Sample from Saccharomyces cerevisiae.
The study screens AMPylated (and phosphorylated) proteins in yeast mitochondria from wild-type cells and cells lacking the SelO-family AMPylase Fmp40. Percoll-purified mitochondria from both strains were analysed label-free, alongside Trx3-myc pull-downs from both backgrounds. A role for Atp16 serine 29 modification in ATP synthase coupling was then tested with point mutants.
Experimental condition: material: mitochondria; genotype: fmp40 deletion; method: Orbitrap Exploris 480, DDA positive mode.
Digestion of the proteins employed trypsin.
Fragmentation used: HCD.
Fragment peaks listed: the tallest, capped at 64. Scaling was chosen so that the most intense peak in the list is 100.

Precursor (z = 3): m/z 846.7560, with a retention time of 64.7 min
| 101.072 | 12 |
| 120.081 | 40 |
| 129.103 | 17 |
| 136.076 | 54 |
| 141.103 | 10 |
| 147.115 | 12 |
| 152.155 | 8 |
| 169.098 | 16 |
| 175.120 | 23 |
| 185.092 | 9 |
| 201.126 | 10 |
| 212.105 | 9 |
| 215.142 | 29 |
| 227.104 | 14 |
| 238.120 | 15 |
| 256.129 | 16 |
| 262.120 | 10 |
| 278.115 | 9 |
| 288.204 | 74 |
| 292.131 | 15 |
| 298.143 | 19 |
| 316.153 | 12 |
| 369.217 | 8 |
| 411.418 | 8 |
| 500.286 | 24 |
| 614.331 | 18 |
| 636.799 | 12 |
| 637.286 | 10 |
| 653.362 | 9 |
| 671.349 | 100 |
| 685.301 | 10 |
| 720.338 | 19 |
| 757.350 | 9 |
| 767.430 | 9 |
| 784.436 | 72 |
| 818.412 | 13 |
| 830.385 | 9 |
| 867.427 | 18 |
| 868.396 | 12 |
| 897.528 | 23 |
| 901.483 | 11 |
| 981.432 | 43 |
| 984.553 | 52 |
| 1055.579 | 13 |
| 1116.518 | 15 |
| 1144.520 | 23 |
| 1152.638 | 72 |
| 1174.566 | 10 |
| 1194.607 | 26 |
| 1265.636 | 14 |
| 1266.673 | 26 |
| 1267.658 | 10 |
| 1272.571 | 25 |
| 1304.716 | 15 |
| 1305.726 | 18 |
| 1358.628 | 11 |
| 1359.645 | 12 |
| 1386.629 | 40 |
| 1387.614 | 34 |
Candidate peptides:
#1 LDRDGYFNYQNPASLLGNPDLR (99%)
Modifications: none; Formula: C112H168N32O36; Precursor mass error: +6.4 ppm; Explained intensity: 71%; Cleavages seen: 14 of 21; Source protein: Hydroxyacyl-thioester dehydratase type 2, mitochondrial (HTD2, P38790); Residues: 53-74; Neutral mass: 2537.246 Da
Ions assigned: Q immonium = 101.072, F immonium = 120.081, Y immonium = 136.076, int PA-CO = 141.103, int PA = 169.098, y1 = 175.120, a2 = 201.126, int NP = 212.105, int PAS-H2O = 238.120, int PAS = 256.129, int FN = 262.120, int NY = 278.115, y2 = 288.204, int YQ = 292.131, int PASL = 369.217, y4 = 500.286, y5 = 614.331, b10²⁺ = 636.799, y6 = 671.349, b11-NH3²⁺ = 685.301, b6 = 720.338, y7 = 784.436, y8 = 897.528, b8 = 981.432, y9 = 984.553, y10 = 1055.579, a9 = 1116.518, b9 = 1144.520, y11 = 1152.638, y12 = 1266.673, b10 = 1272.571, a11 = 1358.628, b11 = 1386.629